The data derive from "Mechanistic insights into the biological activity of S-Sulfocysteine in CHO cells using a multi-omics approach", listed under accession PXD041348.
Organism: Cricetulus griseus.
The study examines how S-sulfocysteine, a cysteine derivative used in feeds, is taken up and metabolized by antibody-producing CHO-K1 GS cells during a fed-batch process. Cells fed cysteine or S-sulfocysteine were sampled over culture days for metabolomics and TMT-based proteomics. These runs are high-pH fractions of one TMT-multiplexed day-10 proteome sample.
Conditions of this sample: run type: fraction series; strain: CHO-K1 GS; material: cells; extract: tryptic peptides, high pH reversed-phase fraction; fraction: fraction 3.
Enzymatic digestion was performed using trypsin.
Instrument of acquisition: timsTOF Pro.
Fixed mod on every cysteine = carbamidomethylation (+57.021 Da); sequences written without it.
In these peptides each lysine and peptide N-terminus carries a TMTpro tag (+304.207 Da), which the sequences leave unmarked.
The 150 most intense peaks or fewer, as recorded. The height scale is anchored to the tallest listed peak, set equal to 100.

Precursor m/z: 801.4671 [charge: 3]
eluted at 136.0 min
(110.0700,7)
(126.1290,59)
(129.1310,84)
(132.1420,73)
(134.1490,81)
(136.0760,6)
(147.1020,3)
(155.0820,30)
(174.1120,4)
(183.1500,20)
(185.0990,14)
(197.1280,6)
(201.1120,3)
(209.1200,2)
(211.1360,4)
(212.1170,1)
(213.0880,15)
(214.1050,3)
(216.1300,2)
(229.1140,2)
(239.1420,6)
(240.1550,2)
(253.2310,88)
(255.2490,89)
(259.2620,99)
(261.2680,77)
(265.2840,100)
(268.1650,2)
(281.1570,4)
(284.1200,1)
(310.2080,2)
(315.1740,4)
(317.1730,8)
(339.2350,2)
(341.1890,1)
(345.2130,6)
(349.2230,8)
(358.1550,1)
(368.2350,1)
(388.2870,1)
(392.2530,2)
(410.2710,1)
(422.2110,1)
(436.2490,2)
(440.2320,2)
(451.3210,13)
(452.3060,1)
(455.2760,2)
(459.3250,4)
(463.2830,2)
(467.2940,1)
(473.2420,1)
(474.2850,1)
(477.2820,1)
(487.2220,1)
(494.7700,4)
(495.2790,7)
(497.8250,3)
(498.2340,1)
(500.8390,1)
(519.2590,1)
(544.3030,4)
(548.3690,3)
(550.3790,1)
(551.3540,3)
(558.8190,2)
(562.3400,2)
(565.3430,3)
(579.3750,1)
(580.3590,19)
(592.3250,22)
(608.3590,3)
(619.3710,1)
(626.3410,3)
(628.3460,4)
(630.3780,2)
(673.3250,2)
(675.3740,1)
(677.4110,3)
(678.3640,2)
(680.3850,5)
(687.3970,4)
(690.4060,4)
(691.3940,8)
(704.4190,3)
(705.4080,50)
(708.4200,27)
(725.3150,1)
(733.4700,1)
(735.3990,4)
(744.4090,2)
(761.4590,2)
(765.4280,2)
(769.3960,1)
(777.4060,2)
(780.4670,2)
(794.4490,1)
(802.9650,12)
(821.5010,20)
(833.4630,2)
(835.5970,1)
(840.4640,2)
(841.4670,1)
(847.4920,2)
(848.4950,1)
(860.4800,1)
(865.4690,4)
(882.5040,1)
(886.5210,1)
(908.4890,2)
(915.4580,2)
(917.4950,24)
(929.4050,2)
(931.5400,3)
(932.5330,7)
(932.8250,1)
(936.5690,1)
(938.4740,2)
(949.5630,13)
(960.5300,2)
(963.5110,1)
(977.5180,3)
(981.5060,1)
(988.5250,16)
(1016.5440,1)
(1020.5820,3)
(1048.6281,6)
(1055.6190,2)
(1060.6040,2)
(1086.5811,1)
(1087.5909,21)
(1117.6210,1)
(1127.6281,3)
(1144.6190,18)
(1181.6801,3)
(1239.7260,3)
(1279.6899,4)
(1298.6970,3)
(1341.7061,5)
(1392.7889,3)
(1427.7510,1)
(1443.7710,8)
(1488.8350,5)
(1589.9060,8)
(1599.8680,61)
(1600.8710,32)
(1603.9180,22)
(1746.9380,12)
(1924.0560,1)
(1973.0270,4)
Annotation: 126.1290 = reporter ion; 129.1310 = reporter ion; 132.1420 = reporter ion; 134.1490 = reporter ion; 268.1650 = GPI internal; 451.3210 = y(1); 463.2830 = b(2); 551.3540 = PIVQL internal; 580.3590 = y(2); 592.3250 = b(3); 677.4110 = a(4); 687.3970 = b(4)-H2O; 690.4060 = y(3)-H2O; 691.3940 = y(3)-NH3; 705.4080 = b(4); 708.4200 = y(3); 821.5010 = y(4); 917.4950 = b(6); 931.5400 = y(5)-H2O; 932.5330 = y(5)-NH3; 949.5630 = y(5); 960.5300 = a(7); 988.5250 = b(7); 1048.6281 = y(6); 1087.5909 = b(8); 1144.6190 = b(9)
Top candidate: SAELPDAVGPIVQLQEK
Estimated probability: 99%
Modified residues: only the fixed ones; Formula: C95[13C]14H182N22[15N]4O33; Theoretical neutral mass: 2401.3714 Da; Precursor mass error: +3.4 ppm; Order not fixed by the main ion series: S1-A2, P5-D6, P10-I11